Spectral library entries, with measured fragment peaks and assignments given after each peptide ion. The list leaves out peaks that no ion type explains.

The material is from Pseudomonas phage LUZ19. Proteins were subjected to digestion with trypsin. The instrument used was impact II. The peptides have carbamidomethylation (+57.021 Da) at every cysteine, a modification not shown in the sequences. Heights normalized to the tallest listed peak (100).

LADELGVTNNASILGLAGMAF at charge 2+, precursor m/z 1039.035
- mz:429.196 ab:100 b4
- mz:237.120 ab:89 y2
- mz:698.371 ab:81 b7
- mz:542.280 ab:48 b5
- mz:1167.559 ab:48 b12-H2O
- mz:599.295 ab:47 b6
- mz:300.152 ab:43 b3
- mz:331.139 ab:38 internal AGMA
- mz:358.160 ab:35 internal DEL
- mz:1185.571 ab:33 b12
- mz:670.375 ab:32 a7
- mz:284.193 ab:28 internal ILG
- mz:1098.534 ab:27 b11
- mz:316.110 ab:26 internal ADE
- mz:496.223 ab:23 y5
- mz:781.407 ab:22 b8-H2O
- mz:415.181 ab:22 internal DELG
- mz:401.199 ab:20 a4
- mz:368.160 ab:19 y3
- mz:799.416 ab:19 b8
- mz:571.305 ab:17 a6
- mz:1298.656 ab:17 b13
- mz:242.147 ab:17 internal GLA
- mz:1280.643 ab:17 b13-H2O
Posterior probability: 0.99

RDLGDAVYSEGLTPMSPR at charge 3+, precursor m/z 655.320
- mz:587.294 ab:100 y5
- mz:727.372 ab:68 b7
- mz:688.339 ab:56 y6
- mz:1163.534 ab:25 b11
- mz:890.435 ab:25 b8
- mz:294.151 ab:24 y5^2+
- mz:628.304 ab:21 b6
- mz:1074.521 ab:15 y10
- mz:582.271 ab:14 b11^2+
- mz:344.673 ab:13 y6^2+
- mz:801.423 ab:12 y7
- mz:987.493 ab:10 y9
- mz:544.753 ab:10 b10-H2O^2+
- mz:557.265 ab:8 b5
- mz:445.721 ab:8 b8^2+
- mz:480.231 ab:7 b9-H2O^2+
- mz:649.652 ab:7 precursor-NH3^3+
- mz:977.465 ab:7 b9
- mz:489.236 ab:7 b9^2+
- mz:553.757 ab:7 b10^2+
- mz:274.101 ab:6 internal SEG
- mz:699.380 ab:6 a7
- mz:272.167 ab:6 y2
- mz:359.199 ab:6 y3
- mz:1276.608 ab:5 b12
- mz:573.264 ab:5 b11-H2O^2+
- mz:364.190 ab:5 b7^2+
- mz:959.461 ab:5 b9-H2O
- mz:610.290 ab:4 b6-H2O
- mz:619.294 ab:4 y11^2+
- mz:629.802 ab:3 b12-H2O^2+
Posterior probability: 0.99